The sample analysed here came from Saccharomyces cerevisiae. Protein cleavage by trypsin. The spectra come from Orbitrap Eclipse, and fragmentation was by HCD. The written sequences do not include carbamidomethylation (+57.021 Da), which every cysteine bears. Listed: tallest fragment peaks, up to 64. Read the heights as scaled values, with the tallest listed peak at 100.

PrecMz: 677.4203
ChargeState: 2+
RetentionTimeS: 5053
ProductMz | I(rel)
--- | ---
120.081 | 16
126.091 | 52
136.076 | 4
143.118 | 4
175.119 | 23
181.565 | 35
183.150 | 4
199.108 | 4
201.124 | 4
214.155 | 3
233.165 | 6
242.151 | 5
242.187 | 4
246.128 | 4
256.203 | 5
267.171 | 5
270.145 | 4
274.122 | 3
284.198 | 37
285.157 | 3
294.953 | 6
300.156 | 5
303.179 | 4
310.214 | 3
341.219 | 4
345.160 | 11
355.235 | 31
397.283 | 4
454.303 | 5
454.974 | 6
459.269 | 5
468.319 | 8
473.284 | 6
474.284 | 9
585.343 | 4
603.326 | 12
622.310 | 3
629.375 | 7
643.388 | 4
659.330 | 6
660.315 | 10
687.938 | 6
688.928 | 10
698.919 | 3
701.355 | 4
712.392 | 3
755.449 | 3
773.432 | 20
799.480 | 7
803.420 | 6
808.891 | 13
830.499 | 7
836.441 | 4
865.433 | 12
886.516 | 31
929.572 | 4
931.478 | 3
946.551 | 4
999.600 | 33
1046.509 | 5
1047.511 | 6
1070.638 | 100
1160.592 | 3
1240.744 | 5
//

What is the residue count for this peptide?
The peptide is 10 residues long.

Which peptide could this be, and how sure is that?
* LK(+42.01)ALLK(+42.01)EWIR | strong, 90%

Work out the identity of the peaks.
1070.638: y8+
126.091: imm(K(ac)-NH3)
284.198: b2+
999.600: y7+
355.235: b3+
886.516: y6+
175.119: y1+
773.432: y5+
603.326: y4+
474.284: y3+
468.319: b4+
242.151: int(K(+42.01)A)
300.156: int(K(+42.01)E)
1240.744: y9+
267.171: b2-NH3+
256.203: a2+
143.118: imm(K(ac))
397.283: int(LLK(+42.01))
214.155: int(K(+42.01)A-CO)

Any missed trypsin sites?
No, none.

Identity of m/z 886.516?
m/z 886.516 is identified as y6+, representing the last 6 residues (LKEWIR), charge 1+.

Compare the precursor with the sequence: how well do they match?
Taking 677.4163 as the calculated m/z, the error equals +5.9 ppm.

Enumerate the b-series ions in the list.
b2, b3 and b4.